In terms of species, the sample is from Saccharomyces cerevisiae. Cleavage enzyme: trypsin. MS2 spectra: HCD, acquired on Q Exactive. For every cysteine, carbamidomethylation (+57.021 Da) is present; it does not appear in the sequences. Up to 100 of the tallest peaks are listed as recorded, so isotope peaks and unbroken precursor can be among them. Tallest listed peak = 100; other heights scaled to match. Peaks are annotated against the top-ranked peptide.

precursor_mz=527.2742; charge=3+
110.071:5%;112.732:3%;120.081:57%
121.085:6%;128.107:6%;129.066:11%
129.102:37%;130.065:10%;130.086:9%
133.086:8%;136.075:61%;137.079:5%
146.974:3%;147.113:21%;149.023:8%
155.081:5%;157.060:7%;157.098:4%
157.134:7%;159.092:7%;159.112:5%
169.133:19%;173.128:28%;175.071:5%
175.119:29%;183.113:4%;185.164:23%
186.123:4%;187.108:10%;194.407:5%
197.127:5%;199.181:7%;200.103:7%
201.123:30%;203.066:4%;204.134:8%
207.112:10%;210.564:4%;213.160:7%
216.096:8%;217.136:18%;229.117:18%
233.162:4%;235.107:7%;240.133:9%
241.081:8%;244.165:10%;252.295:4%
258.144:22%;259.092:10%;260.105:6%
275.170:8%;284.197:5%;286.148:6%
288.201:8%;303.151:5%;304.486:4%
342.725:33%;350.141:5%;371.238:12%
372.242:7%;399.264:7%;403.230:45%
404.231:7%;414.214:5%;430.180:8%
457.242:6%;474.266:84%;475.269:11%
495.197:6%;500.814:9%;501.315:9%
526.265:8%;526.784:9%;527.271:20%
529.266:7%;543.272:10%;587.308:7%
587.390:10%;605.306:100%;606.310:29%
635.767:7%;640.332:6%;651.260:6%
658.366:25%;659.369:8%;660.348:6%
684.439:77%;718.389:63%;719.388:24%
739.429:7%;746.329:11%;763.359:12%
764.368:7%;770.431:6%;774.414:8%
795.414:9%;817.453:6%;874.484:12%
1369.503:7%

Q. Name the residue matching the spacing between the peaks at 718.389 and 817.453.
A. Between the peaks lies a gap of 99.064, matching valine (V), for which the residue mass is 99.068.

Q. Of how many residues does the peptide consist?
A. The peptide is 15 residues long.

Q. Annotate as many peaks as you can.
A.
internal-AG: 129.066
y1-H2O: 129.102
y1-NH3: 130.086
immonium Y: 136.075
immonium Y M+1: 137.079
y1: 147.113
internal-GV: 157.098
internal-VS-CO: 159.112
internal-VI-CO: 185.164
internal-VS: 187.108
internal-AQ: 200.103
a2: 201.123
internal-VI: 213.160
internal-SQ: 216.096
b2: 229.117
y2-NH3: 258.144
internal-MAG: 260.105
y2: 275.170
y4: 403.230
y4 M+1: 404.231
y5-NH3: 457.242
y5: 474.266
y5 M+1: 475.269
p(3+): 527.271
b5: 543.272
y6: 605.306
y6 M+1: 606.310
y7: 718.389
y7 M+1: 719.388
b7-NH3: 746.329
b7: 763.359
b7 M+1: 764.368
y8: 817.453
y9: 874.484

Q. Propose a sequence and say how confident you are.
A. IDVSQYGVIMAGAQK
Posterior probability: 99%

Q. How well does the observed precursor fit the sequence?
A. -4.3 ppm, based on a calculated m/z of 527.2765.